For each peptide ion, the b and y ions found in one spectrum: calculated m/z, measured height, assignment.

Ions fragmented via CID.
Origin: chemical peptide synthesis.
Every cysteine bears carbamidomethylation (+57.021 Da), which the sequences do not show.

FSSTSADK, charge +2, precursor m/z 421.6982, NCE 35
#1 147.113 / 11% [y1]
#2 235.108 / 41% [b2]
#3 261.132 / 5% [y5++]
#4 262.140 / 6% [y2]
#5 322.140 / 3% [b3]
#6 333.177 / 5% [y3]
#7 348.164 / 1% [y7++]
#8 510.219 / 3% [b5]
#9 521.257 / 8% [y5]
#10 581.257 / 2% [b6]
#11 608.289 / 100% [y6]
#12 695.321 / 25% [y7]
#13 696.284 / 10% [b7]

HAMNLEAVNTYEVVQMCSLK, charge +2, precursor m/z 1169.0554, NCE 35
#1 340.144 / 2% [b3]
#2 347.229 / 1% [y3]
#3 454.187 / 5% [b4]
#4 507.260 / 7% [y4]
#5 541.258 / 2% [b10++]
#6 567.271 / 11% [b5]
#7 638.300 / 13% [y5]
#8 679.328 / 12% [y11++]
#9 696.313 / 16% [b6]
#10 736.350 / 2% [y12++]
#11 736.846 / 3% [b13++]
#12 766.359 / 28% [y6]
#13 767.350 / 19% [b7]
#14 785.884 / 6% [y13++]
#15 786.380 / 6% [b14++]
#16 821.402 / 3% [y14++]
#17 850.409 / 2% [b15++]
#18 865.427 / 33% [y7]
#19 866.419 / 50% [b8]
#20 885.924 / 1% [y15++]
#21 915.929 / 7% [b16++]
#22 942.466 / 4% [y16++]
#23 964.495 / 25% [y8]
#24 980.462 / 21% [b9]
#25 999.487 / 4% [y17++]
#26 1039.461 / 6% [b18++]
#27 1081.510 / 17% [b10]
#28 1093.538 / 33% [y9]
#29 1100.526 / 3% [y19++]
#30 1244.573 / 16% [b11]
#31 1256.601 / 21% [y10]
#32 1357.649 / 32% [y11]
#33 1373.615 / 23% [b12]
#34 1471.692 / 100% [y12]
#35 1472.684 / 60% [b13]
#36 1570.760 / 38% [y13]
#37 1571.752 / 49% [b14]
#38 1641.797 / 49% [y14]
#39 1699.811 / 17% [b15]
#40 1770.840 / 24% [y15]
#41 1830.851 / 7% [b16]
#42 1883.924 / 8% [y16]
#43 1990.882 / 6% [b17]
#44 1997.967 / 19% [y17]

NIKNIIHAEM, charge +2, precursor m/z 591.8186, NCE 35
#1 228.134 / 7% [b2]
#2 279.101 / 2% [y2]
#3 292.182 / 1% [b5++]
#4 348.724 / 1% [b6++]
#5 350.138 / 4% [y3]
#6 356.229 / 3% [b3]
#7 357.186 / 1% [y6++]
#8 414.208 / 1% [y7++]
#9 417.253 / 24% [b7++]
#10 452.772 / 18% [b8++]
#11 470.272 / 6% [b4]
#12 478.255 / 20% [y8++]
#13 487.197 / 30% [y4]
#14 517.293 / 100% [b9++]
#15 534.797 / 9% [y9++]
#16 583.356 / 74% [b5]
#17 600.281 / 6% [y5]
#18 696.440 / 23% [b6]
#19 713.365 / 5% [y6]
#20 827.408 / 24% [y7]
#21 833.499 / 21% [b7]
#22 904.536 / 13% [b8]
#23 955.503 / 27% [y8]
#24 1033.579 / 2% [b9]
#25 1068.587 / 1% [y9]

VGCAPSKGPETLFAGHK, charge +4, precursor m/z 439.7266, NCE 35
#1 138.082 / 1% [y4+++]
#2 147.113 / 3% [y1]
#3 157.097 / 4% [b2]
#4 171.100 / 2% [y3++]
#5 187.104 / 3% [y5+++]
#6 206.619 / 1% [y4++]
#7 258.482 / 2% [y7+++]
#8 280.153 / 8% [y5++]
#9 284.172 / 2% [y2]
#10 301.496 / 3% [y8+++]
#11 317.128 / 3% [b3]
#12 336.695 / 3% [y6++]
#13 341.193 / 7% [y3]
#14 352.854 / 1% [y10+++]
#15 379.187 / 4% [b8++]
#16 387.219 / 5% [y7++]
#17 388.165 / 7% [b4]
#18 395.552 / 5% [y11+++]
#19 412.230 / 22% [y4]
#20 424.563 / 9% [y12+++]
#21 427.713 / 19% [b9++]
#22 456.914 / 6% [y13+++]
#23 480.593 / 12% [y14+++]
#24 485.218 / 2% [b5]
#25 492.234 / 17% [b10++]
#26 500.267 / 4% [y9++]
#27 528.777 / 10% [y10++]
#28 533.936 / 21% [y15+++]
#29 537.265 / 8% [b16+++]
#30 542.758 / 12% [b11++]
#31 552.944 / 100% [y16+++]
#32 559.299 / 21% [y5]
#33 572.250 / 4% [b6]
#34 599.300 / 5% [b12++]
#35 636.341 / 3% [y12++]
#36 672.383 / 2% [y6]
#37 672.834 / 2% [b13++]
#38 684.867 / 23% [y13++]
#39 700.345 / 1% [b7]
#40 708.353 / 1% [b14++]
#41 720.386 / 12% [y14++]
#42 757.366 / 1% [b8]
#43 773.430 / 1% [y7]
#44 800.401 / 1% [y15++]
#45 805.393 / 1% [b16++]
#46 999.526 / 1% [y9]
#47 1056.547 / 1% [y10]
#48 1084.509 / 1% [b11]
#49 1197.593 / 1% [b12]

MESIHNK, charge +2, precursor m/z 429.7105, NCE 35
#1 147.113 / 3% [y1]
#2 256.153 / 1% [y4++]
#3 261.090 / 42% [b2]
#4 261.156 / 42% [y2]
#5 299.636 / 3% [b5++]
#6 299.669 / 3% [y5++]
#7 348.122 / 5% [b3]
#8 356.658 / 2% [b6++]
#9 364.190 / 4% [y6++]
#10 398.215 / 15% [y3]
#11 461.206 / 1% [b4]
#12 511.299 / 7% [y4]
#13 598.265 / 100% [b5]
#14 598.331 / 100% [y5]
#15 712.308 / 4% [b6]
#16 727.373 / 24% [y6]

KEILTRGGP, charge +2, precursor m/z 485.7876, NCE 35
#1 173.092 / 100% [y2]
#2 193.611 / 1% [y4++]
#3 230.114 / 1% [y3]
#4 244.135 / 1% [y5++]
#5 258.145 / 15% [b2]
#6 357.219 / 5% [y7++]
#7 371.229 / 4% [b3]
#8 371.235 / 4% [b6++]
#9 399.745 / 1% [b7++]
#10 428.256 / 13% [b8++]
#11 585.361 / 19% [b5]
#12 600.346 / 12% [y6]
#13 713.430 / 36% [y7]
#14 741.462 / 1% [b6]
#15 798.483 / 1% [b7]
#16 842.473 / 26% [y8]
#17 855.505 / 1% [b8]

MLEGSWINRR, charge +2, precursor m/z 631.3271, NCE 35
#1 245.132 / 6% [b2]
#2 331.220 / 1% [y2]
#3 372.717 / 3% [y5++]
#4 374.174 / 4% [b3]
#5 416.233 / 3% [y6++]
#6 431.196 / 2% [b4]
#7 444.744 / 100% [y7++]
#8 445.263 / 100% [y3]
#9 509.265 / 11% [y8++]
#10 518.228 / 2% [b5]
#11 544.271 / 1% [b9++]
#12 558.347 / 4% [y4]
#13 565.807 / 4% [y9++]
#14 704.307 / 1% [b6]
#15 744.426 / 2% [y5]
#16 817.391 / 1% [b7]
#17 831.458 / 1% [y6]
#18 888.480 / 2% [y7]
#19 931.434 / 1% [b8]
#20 1017.522 / 2% [y8]
#21 1087.535 / 11% [b9]
#22 1130.607 / 1% [y9]

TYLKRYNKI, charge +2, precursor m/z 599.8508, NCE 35
#1 253.652 / 4% [b4++]
#2 260.197 / 2% [y2]
#3 265.118 / 8% [b2]
#4 374.240 / 1% [y3]
#5 378.202 / 1% [b3]
#6 411.253 / 4% [y6++]
#7 413.235 / 1% [b6++]
#8 467.795 / 33% [y7++]
#9 506.297 / 1% [b4]
#10 534.303 / 100% [b8++]
#11 537.303 / 1% [y4]
#12 549.327 / 20% [y8++]
#13 662.398 / 10% [b5]
#14 693.404 / 11% [y5]
#15 821.499 / 11% [y6]
#16 825.462 / 2% [b6]
#17 934.583 / 15% [y7]
#18 939.505 / 11% [b7]
#19 1067.600 / 1% [b8]

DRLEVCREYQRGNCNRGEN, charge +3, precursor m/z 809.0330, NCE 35
#1 238.117 / 1% [y4++]
#2 257.635 / 1% [b4++]
#3 262.103 / 1% [y2]
#4 272.135 / 1% [b2]
#5 295.138 / 1% [y5++]
#6 307.169 / 1% [b5++]
#7 319.125 / 1% [y3]
#8 375.153 / 1% [y6++]
#9 385.219 / 1% [b3]
#10 387.184 / 1% [b6++]
#11 432.175 / 1% [y7++]
#12 460.686 / 1% [y8++]
#13 465.235 / 1% [b7++]
#14 475.226 / 1% [y4]
#15 514.262 / 2% [b4]
#16 529.756 / 1% [b8++]
#17 589.269 / 1% [y5]
#18 602.765 / 1% [y10++]
#19 611.288 / 1% [b9++]
#20 613.330 / 1% [b5]
#21 675.317 / 2% [b10++]
#22 684.297 / 6% [y11++]
#23 748.818 / 4% [y12++]
#24 749.299 / 3% [y6]
#25 753.368 / 10% [b11++]
#26 773.361 / 100% [b6]
#27 781.878 / 1% [b12++]
#28 826.869 / 1% [y13++]
#29 838.900 / 2% [b13++]
#30 863.342 / 1% [y7]
#31 906.884 / 1% [y14++]
#32 918.915 / 1% [b14++]
#33 920.364 / 2% [y8]
#34 929.462 / 2% [b7]
#35 956.418 / 4% [y15++]
#36 975.937 / 1% [b15++]
#37 1020.940 / 1% [y16++]
#38 1053.987 / 1% [b16++]
#39 1058.505 / 1% [b8]
#40 1076.465 / 1% [y9]
#41 1077.482 / 2% [y17++]
#42 1082.498 / 1% [b17++]
#43 1155.532 / 1% [y18++]
#44 1204.524 / 1% [y10]
#45 1221.568 / 1% [b9]
#46 1349.627 / 1% [b10]
#47 1367.587 / 1% [y11]
#48 1496.630 / 1% [y12]

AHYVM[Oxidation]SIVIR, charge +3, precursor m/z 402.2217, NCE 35
#1 144.605 / 1% [y2++]
#2 175.119 / 6% [y1]
#3 194.139 / 1% [y3++]
#4 209.103 / 2% [b2]
#5 236.121 / 1% [b4++]
#6 288.203 / 12% [y2]
#7 294.197 / 1% [y5++]
#8 309.639 / 10% [b5++]
#9 353.155 / 5% [b6++]
#10 367.715 / 4% [y6++]
#11 372.167 / 2% [b3]
#12 387.271 / 100% [y3]
#13 409.697 / 10% [b7++]
#14 417.249 / 1% [y7++]
#15 459.231 / 6% [b8++]
#16 471.235 / 3% [b4]
#17 500.355 / 3% [y4]
#18 515.773 / 3% [b9++]
#19 567.310 / 1% [y9++]
#20 587.388 / 7% [y5]
#21 618.270 / 9% [b5]
#22 705.302 / 9% [b6]
#23 818.387 / 1% [b7]

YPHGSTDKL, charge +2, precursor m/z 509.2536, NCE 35
#1 228.106 / 1% [b4++]
#2 238.639 / 1% [y4++]
#3 260.197 / 3% [y2]
#4 261.123 / 2% [b2]
#5 271.622 / 1% [b5++]
#6 282.155 / 1% [y5++]
#7 375.224 / 1% [y3]
#8 379.196 / 100% [y7++]
#9 379.659 / 24% [b7++]
#10 398.182 / 2% [b3]
#11 427.722 / 3% [y8++]
#12 443.706 / 9% [b8++]
#13 455.204 / 1% [b4]
#14 476.271 / 1% [y4]
#15 542.236 / 1% [b5]
#16 563.304 / 1% [y5]
#17 620.325 / 4% [y6]
#18 643.283 / 1% [b6]
#19 757.384 / 4% [y7]
#20 758.310 / 4% [b7]
#21 854.437 / 1% [y8]
#22 886.405 / 1% [b8]

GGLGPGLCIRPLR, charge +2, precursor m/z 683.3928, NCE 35
#1 228.134 / 6% [b3]
#2 285.156 / 38% [b4]
#3 288.203 / 2% [y2]
#4 382.208 / 5% [b5]
#5 385.256 / 100% [y3]
#6 407.739 / 8% [y6++]
#7 439.230 / 12% [b6]
#8 464.281 / 11% [y7++]
#9 491.269 / 4% [b10++]
#10 492.792 / 4% [y8++]
#11 539.795 / 10% [b11++]
#12 541.319 / 79% [y9++]
#13 541.357 / 79% [y4]
#14 552.314 / 23% [b7]
#15 569.829 / 79% [y10++]
#16 596.337 / 13% [b12++]
#17 626.371 / 33% [y11++]
#18 654.441 / 30% [y5]
#19 654.882 / 37% [y12++]
#20 712.345 / 20% [b8]
#21 814.472 / 22% [y6]
#22 825.429 / 8% [b9]
#23 927.556 / 16% [y7]
#24 981.530 / 89% [b10]
#25 984.577 / 7% [y8]
#26 1078.583 / 6% [b11]
#27 1081.630 / 84% [y9]
#28 1138.651 / 3% [y10]
#29 1191.667 / 62% [b12]

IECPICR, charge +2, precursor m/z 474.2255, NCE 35
#1 175.119 / 2% [y1]
#2 243.134 / 31% [b2]
#3 273.147 / 1% [y4++]
#4 335.150 / 4% [y2]
#5 353.162 / 68% [y5++]
#6 403.165 / 41% [b3]
#7 417.683 / 9% [y6++]
#8 448.234 / 2% [y3]
#9 500.217 / 1% [b4]
#10 545.286 / 63% [y4]
#11 613.301 / 2% [b5]
#12 705.317 / 100% [y5]
#13 773.332 / 2% [b6]
#14 834.360 / 4% [y6]